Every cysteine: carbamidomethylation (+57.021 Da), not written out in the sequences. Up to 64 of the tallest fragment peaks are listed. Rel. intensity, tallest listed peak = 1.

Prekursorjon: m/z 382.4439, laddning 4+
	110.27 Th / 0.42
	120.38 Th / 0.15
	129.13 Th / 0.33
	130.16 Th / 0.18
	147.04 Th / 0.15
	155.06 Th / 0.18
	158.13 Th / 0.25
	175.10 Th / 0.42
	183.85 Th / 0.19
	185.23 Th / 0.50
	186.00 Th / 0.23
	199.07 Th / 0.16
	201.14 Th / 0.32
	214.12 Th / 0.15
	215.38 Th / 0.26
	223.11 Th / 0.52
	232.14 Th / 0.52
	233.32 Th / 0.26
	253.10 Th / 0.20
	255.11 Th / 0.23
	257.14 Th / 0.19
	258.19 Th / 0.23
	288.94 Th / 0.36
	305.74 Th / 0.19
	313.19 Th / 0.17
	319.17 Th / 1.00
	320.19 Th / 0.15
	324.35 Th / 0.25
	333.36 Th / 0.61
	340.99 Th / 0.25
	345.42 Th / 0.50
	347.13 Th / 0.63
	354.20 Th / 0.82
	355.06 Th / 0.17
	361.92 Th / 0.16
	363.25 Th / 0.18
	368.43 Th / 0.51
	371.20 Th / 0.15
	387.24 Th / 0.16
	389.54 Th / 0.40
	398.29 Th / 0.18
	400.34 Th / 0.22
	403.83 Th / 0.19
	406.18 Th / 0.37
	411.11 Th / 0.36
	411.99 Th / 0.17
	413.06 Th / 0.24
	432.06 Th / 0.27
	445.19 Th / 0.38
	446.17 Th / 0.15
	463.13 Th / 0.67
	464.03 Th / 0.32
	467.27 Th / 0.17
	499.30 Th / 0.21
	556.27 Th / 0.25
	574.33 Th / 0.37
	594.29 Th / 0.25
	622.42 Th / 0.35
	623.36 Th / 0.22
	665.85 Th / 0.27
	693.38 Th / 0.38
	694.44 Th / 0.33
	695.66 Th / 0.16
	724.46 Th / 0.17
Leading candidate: HKAGEVIAEEGSSGR (prob. 99%)
Calculated mass: 1525.7485 Da
Share of listed intensity explained: 24%
Precursor neutral mass: 1525.746 Da
Residues whose order the peaks leave open: H1-V6, A8-E10
Explained peaks: 175.10 (y1), 232.14 (y2), 319.17 (y3), 406.18 (y4), 463.13 (y5), 622.42 (b6), 368.43 (b7(2+)), 158.13 (y1-NH3), 214.12 (y2-H2O), 594.29 (a6), 403.83 (b8(2+) or b12(3+))

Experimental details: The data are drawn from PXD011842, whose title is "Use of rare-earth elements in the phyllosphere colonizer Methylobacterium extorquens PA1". Taxon: Methylorubrum extorquens PA1. Sample details: strain: PA1; material: bacterial cells. Proteins were subjected to digestion with trypsin. These are HCD spectra acquired on Orbitrap Fusion. MS2 resolution: low (0.5 m/z tolerance).